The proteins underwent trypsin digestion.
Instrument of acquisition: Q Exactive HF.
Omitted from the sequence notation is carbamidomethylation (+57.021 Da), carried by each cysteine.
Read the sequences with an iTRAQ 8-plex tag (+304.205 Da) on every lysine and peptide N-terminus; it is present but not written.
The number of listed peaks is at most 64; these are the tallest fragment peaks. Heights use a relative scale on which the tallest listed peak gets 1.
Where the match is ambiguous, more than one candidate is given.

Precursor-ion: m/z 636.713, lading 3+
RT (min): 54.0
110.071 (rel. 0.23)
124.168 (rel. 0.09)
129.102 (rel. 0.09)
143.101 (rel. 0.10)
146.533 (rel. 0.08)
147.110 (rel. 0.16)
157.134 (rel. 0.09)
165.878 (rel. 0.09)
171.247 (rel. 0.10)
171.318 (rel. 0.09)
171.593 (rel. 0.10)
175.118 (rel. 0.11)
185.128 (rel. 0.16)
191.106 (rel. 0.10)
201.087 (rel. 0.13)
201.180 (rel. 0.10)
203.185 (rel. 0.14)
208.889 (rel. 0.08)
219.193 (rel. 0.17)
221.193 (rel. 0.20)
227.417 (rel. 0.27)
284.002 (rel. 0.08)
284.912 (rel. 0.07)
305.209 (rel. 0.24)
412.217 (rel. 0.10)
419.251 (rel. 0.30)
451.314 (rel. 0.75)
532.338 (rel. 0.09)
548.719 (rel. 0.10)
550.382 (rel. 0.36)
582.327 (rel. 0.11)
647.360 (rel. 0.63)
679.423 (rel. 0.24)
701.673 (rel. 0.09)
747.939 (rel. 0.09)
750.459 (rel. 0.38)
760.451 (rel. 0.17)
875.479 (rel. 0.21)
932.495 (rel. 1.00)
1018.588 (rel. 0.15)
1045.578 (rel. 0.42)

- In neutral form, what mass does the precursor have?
  In daltons, 1907.117, from (m/z − 1.00728) × 3.

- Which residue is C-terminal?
  Lysine [K].

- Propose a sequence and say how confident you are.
  NLDLDGIIAEVK
How sure: high

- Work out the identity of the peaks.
  185.128,IA internal
201.087,AE internal
305.209,tag ion
419.251,b1
451.314,y1
532.338,b2
550.382,y2
647.360,b3
679.423,y3
750.459,y4
760.451,b4
932.495,b6
1045.578,b7

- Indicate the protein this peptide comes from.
  Keratin, type II cytoskeletal 8 (KRT8, A0A452F6A0), residues 260 to 271; it is shared, with other genes numbering 1.

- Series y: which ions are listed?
  y1, y2, y3 and y4.